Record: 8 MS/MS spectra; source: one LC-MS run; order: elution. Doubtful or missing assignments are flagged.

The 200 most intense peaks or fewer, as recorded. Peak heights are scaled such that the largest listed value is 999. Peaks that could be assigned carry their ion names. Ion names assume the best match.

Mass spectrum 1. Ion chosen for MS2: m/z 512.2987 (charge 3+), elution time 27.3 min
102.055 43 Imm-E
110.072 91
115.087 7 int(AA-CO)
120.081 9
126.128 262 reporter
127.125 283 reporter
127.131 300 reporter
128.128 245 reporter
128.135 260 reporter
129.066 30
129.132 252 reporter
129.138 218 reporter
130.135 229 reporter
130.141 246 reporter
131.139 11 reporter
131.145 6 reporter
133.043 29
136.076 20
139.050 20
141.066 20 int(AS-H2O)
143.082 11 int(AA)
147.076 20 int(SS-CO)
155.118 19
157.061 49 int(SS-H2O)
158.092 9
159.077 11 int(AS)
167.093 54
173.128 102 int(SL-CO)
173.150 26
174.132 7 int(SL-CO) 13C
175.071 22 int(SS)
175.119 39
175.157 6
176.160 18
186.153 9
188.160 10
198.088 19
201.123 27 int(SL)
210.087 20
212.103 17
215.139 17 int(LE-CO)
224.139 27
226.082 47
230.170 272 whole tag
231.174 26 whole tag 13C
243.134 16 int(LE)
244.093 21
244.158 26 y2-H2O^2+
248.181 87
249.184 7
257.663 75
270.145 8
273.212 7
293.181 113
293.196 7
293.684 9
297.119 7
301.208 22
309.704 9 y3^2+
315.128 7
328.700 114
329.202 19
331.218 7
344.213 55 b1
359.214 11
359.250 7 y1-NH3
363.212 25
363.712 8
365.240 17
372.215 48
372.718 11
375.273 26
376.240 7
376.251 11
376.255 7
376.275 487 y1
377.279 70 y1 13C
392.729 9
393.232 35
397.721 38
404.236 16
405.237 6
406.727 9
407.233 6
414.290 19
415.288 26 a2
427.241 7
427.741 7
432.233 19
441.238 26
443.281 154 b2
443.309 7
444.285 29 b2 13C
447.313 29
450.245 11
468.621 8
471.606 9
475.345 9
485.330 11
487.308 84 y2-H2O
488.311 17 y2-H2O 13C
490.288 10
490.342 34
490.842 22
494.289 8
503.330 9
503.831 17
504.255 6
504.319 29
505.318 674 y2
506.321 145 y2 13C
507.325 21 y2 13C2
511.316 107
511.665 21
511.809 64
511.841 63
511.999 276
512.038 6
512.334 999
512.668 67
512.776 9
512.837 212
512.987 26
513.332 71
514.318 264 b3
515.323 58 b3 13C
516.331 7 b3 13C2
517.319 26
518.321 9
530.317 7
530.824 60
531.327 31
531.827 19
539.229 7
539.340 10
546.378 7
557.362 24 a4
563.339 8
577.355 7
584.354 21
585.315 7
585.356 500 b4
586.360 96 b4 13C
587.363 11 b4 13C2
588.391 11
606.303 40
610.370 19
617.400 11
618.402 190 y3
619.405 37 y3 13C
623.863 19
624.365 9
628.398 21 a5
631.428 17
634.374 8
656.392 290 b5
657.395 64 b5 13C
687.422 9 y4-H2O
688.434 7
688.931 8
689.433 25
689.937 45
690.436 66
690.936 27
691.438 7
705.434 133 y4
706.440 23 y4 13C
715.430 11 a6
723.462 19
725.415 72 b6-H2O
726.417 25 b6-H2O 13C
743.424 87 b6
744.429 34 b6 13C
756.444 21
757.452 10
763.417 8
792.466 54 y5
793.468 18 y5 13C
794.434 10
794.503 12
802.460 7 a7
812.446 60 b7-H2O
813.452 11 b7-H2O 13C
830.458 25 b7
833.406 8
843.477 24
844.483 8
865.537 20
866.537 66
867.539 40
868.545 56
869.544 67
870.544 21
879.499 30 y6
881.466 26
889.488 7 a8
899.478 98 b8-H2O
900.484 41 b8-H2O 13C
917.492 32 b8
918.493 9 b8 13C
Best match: [+229.1629]-NVAAASSSLEK[+229.1629]
Conf.: 99%
Modifications: a TMT 6/10/11-plex tag on the N-terminus and a TMT 6/10/11-plex tag on K11
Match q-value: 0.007
Neutral mass: 1533.874 Da
Peptide ends: one end was not made by the enzyme

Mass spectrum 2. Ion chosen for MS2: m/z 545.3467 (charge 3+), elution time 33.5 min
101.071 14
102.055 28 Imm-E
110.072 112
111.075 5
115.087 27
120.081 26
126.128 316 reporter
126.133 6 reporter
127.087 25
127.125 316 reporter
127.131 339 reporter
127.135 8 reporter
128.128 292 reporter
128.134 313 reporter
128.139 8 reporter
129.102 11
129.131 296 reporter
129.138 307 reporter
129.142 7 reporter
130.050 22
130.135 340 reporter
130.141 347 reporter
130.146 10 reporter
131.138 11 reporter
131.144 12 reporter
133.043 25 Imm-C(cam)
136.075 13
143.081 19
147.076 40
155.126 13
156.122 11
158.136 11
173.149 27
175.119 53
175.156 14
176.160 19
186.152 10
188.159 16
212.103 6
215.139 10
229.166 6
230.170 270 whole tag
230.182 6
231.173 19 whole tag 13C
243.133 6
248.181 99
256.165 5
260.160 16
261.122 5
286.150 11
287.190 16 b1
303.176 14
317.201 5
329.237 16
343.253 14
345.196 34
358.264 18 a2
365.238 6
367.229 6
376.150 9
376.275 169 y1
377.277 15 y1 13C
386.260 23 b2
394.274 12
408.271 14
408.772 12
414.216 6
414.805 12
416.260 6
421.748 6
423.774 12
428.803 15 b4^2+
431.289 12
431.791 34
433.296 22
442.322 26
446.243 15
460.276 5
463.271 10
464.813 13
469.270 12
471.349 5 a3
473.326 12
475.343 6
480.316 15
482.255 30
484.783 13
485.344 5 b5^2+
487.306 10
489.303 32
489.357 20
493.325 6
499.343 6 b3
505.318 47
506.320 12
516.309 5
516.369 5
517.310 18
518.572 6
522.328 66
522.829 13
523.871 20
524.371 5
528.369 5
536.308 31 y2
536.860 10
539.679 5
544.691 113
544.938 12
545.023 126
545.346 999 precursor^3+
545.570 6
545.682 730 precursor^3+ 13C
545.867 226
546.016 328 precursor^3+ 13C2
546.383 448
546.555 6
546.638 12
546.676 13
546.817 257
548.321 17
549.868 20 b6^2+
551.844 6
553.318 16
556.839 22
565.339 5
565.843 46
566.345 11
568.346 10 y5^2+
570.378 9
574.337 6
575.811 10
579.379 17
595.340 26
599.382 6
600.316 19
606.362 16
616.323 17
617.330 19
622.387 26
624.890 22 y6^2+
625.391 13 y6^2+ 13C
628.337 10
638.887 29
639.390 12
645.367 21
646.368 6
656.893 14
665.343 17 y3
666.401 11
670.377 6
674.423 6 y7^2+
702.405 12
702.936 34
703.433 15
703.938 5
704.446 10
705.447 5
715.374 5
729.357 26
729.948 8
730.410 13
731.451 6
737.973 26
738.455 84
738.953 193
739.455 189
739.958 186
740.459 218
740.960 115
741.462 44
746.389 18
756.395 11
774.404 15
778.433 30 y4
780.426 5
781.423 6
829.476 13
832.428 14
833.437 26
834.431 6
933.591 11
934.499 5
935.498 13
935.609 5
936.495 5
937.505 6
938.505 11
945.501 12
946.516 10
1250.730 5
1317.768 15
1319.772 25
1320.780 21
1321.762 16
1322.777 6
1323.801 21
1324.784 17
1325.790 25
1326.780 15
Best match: [+229.1629]-GVLK[+229.1629]LEC[+57.0215]K[+229.1629]
Conf.: 90%
Modifications: a TMT 6/10/11-plex tag on the N-terminus, a TMT 6/10/11-plex tag on K4, carbamidomethylation on C7 and a TMT 6/10/11-plex tag on K8
Neutral mass: 1633.018 Da
Peptide ends: one end was not made by the enzyme

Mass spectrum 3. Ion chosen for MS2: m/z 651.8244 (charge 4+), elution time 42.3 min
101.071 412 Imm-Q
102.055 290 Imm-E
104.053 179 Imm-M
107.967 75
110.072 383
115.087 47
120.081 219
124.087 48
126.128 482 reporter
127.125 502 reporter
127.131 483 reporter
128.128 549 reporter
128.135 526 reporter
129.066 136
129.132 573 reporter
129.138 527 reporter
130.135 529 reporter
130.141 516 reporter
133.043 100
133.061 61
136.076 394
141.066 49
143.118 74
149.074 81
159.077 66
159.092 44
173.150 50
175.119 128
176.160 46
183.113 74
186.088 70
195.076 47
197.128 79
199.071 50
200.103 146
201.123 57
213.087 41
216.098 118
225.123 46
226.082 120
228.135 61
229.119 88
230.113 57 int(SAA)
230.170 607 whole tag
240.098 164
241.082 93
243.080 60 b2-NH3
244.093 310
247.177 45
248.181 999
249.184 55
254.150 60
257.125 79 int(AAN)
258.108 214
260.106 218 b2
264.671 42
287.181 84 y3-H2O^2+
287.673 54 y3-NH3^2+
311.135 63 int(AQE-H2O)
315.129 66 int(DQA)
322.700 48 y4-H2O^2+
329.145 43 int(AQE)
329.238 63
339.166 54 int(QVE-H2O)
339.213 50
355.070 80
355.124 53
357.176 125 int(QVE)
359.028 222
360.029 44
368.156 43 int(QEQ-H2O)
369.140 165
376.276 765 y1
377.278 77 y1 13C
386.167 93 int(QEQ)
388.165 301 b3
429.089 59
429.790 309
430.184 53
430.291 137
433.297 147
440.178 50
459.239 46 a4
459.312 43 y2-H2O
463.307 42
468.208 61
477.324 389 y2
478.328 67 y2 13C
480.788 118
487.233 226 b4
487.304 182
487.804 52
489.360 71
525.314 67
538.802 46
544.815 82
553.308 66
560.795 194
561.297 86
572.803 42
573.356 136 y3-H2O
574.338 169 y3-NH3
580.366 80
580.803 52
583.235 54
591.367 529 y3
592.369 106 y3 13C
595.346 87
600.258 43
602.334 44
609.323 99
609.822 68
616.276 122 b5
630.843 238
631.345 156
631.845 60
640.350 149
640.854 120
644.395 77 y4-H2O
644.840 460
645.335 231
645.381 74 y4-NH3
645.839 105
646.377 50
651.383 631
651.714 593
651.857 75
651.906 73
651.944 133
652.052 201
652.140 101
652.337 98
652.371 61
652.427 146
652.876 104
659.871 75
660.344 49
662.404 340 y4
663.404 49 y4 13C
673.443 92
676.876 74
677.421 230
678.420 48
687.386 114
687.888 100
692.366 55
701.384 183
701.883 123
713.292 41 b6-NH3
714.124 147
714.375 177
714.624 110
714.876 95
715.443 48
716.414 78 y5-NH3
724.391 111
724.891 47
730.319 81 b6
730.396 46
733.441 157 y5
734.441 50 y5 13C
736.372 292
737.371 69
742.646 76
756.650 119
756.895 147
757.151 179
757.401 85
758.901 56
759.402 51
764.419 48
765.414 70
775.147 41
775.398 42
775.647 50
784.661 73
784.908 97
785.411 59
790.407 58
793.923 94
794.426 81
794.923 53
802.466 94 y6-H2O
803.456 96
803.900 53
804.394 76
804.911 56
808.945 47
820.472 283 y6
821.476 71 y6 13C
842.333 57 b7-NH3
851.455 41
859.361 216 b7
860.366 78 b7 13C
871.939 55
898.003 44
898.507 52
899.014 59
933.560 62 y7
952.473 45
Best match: MQQVENELDQAQEQLSAANTK[+229.1629]
Conf.: 99%
Modifications: a TMT 6/10/11-plex tag on K21
Neutral mass: 2603.268 Da

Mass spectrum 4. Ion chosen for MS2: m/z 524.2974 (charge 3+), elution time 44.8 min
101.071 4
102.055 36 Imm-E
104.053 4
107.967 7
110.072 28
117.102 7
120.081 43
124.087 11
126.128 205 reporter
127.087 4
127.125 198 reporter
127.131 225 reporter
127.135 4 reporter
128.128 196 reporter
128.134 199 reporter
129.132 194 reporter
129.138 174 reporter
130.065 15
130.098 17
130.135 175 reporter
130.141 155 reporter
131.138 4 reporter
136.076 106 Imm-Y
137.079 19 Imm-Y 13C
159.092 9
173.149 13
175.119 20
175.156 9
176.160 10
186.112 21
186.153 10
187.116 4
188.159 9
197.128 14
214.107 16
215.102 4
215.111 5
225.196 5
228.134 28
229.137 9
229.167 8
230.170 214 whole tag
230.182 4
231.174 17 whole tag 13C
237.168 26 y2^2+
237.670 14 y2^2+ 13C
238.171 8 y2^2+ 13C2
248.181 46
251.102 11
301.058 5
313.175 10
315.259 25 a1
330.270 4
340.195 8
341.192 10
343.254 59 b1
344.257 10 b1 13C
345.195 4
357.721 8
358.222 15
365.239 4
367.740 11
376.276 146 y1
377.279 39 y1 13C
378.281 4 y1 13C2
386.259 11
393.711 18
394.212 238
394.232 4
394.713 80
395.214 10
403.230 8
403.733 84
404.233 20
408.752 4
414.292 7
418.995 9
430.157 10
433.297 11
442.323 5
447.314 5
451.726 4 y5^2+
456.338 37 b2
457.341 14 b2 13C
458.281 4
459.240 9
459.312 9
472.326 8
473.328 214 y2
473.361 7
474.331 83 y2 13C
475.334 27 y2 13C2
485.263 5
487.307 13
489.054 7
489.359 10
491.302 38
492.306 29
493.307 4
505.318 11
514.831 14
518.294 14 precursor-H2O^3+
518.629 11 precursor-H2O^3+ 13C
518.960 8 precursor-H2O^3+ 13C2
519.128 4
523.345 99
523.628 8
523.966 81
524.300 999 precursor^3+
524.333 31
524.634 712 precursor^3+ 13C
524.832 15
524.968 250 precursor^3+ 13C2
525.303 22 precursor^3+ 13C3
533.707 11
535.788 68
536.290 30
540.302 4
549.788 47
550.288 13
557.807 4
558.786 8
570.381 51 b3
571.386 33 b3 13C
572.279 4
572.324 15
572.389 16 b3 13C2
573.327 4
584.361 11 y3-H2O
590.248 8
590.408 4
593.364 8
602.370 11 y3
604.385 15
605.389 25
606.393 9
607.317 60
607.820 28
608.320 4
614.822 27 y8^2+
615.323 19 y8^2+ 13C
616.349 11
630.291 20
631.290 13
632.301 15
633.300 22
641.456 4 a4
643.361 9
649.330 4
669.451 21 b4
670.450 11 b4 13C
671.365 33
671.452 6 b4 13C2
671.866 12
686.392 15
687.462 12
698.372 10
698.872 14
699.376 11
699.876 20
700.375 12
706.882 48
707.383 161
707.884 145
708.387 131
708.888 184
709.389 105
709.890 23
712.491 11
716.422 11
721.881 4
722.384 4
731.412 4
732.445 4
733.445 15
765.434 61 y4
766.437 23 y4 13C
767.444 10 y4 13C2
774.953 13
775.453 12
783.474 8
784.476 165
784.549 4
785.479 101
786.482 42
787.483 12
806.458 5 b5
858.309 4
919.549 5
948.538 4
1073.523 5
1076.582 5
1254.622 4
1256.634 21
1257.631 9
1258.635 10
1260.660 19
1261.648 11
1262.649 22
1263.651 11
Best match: [+229.1629]-LLNVDYEPK[+229.1629], carrying a sodium ion in place of a proton (+21.982 Da) at an undetermined site
Conf.: 90%
Neutral mass: 1569.870 Da

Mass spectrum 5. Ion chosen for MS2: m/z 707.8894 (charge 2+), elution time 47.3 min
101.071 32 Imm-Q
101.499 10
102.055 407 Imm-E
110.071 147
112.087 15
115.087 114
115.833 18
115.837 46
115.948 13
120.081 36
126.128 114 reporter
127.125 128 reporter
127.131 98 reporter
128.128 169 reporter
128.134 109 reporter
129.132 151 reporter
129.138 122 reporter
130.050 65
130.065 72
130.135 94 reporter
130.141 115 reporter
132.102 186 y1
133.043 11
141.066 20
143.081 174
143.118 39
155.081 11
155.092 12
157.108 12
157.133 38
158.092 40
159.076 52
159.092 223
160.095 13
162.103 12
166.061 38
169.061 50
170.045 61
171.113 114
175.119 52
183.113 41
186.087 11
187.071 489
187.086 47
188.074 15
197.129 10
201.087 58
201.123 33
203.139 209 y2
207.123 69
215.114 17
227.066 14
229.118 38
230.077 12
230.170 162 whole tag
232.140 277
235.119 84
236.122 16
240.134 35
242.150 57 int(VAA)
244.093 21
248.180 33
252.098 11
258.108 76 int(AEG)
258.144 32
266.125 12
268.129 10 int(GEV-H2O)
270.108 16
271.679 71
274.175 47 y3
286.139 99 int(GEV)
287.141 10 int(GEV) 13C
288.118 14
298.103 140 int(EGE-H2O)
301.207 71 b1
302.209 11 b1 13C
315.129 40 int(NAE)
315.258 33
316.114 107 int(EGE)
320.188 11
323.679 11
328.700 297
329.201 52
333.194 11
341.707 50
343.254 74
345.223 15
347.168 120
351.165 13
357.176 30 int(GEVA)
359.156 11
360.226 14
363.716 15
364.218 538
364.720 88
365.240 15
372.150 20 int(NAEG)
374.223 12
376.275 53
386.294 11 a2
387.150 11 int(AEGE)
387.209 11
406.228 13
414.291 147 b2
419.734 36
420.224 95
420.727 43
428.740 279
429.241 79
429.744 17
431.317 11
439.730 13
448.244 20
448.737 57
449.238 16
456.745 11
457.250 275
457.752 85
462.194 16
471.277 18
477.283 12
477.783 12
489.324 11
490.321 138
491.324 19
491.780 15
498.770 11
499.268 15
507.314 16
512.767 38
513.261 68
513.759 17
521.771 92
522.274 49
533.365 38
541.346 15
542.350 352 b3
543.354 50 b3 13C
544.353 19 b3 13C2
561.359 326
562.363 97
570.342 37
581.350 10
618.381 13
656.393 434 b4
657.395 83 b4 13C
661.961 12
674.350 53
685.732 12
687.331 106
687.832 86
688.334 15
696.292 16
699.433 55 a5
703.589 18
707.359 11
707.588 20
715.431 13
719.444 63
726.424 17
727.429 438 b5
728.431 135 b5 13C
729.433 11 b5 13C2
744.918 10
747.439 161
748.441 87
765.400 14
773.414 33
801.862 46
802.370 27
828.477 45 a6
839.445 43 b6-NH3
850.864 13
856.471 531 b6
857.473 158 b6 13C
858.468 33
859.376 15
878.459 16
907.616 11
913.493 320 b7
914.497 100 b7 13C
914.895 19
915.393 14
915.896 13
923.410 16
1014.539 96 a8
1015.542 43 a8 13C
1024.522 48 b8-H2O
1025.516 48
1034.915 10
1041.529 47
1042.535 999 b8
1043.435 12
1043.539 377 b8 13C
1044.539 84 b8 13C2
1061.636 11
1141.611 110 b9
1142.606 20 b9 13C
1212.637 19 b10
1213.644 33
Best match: [+229.1629]-ALQNAEGEVAAL
Conf.: 99%
Modifications: a TMT 6/10/11-plex tag on the N-terminus
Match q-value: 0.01
Neutral mass: 1413.764 Da
Peptide ends: one end was not made by the enzyme

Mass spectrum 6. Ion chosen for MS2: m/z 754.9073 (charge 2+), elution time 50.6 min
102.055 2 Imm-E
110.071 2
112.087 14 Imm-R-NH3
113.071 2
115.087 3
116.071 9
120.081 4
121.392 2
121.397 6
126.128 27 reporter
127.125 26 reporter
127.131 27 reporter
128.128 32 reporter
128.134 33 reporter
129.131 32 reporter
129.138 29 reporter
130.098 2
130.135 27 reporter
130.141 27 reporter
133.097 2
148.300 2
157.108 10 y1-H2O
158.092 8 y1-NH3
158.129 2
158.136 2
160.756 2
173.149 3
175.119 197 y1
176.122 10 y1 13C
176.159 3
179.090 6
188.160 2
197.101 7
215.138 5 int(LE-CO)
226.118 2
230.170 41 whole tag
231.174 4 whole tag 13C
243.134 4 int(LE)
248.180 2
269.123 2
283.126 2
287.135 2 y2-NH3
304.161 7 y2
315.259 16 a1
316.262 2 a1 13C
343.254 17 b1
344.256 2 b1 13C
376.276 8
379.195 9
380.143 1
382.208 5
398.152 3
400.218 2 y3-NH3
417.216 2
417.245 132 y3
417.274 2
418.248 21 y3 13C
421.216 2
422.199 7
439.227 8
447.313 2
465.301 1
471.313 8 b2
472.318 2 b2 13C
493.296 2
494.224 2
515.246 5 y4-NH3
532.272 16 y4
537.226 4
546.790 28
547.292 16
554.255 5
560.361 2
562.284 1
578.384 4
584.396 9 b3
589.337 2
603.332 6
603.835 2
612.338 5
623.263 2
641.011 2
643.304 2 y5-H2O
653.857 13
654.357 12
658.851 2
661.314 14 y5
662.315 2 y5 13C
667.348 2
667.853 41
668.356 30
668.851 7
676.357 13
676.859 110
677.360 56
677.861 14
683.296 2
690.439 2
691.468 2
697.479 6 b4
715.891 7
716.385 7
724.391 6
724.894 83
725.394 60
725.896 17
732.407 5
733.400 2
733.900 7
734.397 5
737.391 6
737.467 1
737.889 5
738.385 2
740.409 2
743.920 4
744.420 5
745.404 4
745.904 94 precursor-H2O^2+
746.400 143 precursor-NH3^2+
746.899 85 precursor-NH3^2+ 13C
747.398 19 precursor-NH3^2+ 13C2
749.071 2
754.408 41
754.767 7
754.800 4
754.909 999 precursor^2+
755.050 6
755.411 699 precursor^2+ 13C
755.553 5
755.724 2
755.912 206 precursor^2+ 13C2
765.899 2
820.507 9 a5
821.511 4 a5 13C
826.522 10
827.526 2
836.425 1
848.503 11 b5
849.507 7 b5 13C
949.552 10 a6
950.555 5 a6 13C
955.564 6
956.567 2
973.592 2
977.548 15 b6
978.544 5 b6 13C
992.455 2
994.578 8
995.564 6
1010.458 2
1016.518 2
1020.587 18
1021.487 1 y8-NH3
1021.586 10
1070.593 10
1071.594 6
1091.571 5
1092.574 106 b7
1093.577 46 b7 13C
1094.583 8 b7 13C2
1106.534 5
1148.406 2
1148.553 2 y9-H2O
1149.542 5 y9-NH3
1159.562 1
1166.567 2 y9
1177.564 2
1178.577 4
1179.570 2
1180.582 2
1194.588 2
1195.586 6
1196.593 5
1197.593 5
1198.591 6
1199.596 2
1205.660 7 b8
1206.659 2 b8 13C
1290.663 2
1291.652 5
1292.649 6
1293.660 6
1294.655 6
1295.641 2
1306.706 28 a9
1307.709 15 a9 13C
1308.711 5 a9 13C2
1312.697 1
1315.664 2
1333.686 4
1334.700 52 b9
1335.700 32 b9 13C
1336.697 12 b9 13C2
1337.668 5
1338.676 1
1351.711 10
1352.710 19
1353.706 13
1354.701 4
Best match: [+229.1629]-IQLLEEDLER with a sodium ion in place of a proton (+21.982 Da); the site is not settled
Conf.: 90%
Neutral mass: 1507.800 Da

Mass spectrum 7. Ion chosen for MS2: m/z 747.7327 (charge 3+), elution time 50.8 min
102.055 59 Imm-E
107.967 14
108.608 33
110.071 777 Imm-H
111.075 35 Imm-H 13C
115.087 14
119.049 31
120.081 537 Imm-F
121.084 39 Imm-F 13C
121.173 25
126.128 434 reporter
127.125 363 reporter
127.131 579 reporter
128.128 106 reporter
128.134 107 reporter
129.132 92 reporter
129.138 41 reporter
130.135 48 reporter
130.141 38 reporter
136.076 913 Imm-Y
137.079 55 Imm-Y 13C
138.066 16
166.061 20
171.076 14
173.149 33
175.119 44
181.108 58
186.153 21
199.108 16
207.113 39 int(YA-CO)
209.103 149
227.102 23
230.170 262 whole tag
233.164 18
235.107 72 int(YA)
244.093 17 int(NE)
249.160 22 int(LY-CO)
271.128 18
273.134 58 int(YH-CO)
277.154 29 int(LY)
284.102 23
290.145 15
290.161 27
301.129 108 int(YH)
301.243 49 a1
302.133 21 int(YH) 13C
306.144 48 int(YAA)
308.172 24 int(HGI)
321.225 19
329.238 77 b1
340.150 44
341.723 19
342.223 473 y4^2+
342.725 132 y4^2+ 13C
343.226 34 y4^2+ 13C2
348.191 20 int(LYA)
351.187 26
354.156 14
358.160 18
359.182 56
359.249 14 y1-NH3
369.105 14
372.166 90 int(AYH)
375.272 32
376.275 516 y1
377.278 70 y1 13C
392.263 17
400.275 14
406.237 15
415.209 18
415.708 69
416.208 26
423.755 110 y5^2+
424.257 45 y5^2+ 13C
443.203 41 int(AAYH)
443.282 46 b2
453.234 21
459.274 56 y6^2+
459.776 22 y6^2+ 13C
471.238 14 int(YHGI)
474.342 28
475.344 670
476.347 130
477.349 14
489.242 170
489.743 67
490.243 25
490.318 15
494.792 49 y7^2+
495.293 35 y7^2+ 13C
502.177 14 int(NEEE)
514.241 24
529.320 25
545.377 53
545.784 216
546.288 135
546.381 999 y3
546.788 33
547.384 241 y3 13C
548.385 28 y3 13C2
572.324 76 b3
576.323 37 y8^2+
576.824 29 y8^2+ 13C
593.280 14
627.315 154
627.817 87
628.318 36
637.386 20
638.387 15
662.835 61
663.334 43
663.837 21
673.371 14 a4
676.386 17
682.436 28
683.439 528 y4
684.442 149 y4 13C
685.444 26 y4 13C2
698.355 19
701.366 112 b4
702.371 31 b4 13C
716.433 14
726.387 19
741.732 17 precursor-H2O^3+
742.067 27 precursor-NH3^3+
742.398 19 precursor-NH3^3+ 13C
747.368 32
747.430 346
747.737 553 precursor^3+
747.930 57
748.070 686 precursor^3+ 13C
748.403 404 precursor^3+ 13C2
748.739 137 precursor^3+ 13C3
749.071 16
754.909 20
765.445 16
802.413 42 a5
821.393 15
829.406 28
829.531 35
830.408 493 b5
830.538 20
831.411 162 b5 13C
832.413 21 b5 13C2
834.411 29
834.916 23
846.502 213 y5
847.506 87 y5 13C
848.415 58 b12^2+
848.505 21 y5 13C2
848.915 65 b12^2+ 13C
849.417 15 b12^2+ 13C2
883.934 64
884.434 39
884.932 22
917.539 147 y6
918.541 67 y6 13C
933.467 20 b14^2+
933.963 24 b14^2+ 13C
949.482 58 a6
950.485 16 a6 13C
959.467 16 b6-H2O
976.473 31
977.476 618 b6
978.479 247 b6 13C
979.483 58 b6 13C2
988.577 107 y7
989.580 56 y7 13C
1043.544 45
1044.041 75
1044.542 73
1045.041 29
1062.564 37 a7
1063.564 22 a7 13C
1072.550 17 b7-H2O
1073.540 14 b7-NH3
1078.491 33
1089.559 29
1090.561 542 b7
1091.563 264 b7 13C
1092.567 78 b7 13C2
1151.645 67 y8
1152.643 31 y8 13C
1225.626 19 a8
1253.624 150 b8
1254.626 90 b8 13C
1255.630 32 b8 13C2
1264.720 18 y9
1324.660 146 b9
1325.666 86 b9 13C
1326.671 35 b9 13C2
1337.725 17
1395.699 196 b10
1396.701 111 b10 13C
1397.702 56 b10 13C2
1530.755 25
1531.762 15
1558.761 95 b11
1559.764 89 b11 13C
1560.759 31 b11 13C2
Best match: [+229.1629]-VNEEEFLYAAYHGIK[+229.1629]
Conf.: 75%
Alternative assignments: none of these (25%)
Neutral mass: 2240.176 Da

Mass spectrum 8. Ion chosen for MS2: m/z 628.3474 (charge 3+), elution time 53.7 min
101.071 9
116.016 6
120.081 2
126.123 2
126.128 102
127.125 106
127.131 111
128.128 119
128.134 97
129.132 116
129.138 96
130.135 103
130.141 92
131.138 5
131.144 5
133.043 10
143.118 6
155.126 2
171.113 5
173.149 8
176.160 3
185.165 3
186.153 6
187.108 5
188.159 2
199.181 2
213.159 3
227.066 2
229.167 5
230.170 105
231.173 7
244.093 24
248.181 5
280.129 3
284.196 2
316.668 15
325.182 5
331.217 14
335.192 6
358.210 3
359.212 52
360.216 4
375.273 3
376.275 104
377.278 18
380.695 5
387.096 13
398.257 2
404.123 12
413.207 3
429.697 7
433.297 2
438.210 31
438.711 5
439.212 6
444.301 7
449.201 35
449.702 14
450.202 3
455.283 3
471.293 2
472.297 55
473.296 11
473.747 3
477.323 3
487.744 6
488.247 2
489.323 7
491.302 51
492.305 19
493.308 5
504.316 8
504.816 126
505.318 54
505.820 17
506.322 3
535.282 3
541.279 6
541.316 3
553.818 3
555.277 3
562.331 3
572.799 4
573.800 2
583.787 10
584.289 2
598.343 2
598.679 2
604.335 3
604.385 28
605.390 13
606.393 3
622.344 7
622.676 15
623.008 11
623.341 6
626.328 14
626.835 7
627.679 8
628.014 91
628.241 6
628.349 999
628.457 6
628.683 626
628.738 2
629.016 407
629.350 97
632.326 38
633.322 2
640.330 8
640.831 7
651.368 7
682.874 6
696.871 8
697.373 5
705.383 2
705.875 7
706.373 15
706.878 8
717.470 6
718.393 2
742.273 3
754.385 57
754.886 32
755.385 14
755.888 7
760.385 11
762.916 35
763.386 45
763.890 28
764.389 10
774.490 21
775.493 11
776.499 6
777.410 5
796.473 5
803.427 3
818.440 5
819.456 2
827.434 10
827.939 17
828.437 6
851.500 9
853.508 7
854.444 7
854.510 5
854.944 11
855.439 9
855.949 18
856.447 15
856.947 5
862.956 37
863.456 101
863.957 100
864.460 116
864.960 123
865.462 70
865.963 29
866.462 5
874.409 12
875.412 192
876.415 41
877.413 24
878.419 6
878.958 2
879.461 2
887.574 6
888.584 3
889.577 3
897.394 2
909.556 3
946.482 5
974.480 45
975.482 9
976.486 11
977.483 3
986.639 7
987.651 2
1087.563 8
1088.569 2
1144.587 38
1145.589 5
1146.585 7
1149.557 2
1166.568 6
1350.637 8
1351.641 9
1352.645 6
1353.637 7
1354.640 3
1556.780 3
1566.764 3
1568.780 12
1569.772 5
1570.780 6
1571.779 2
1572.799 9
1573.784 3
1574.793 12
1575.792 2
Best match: not identified
Neutral mass: 1882.020 Da

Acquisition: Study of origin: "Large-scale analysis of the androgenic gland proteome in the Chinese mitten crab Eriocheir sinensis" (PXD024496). The material is from Eriocheir sinensis. Sample details: material: androgenic gland. The proteins had been digested by trypsin. Fragmentation: HCD; instrument: Q Exactive HF.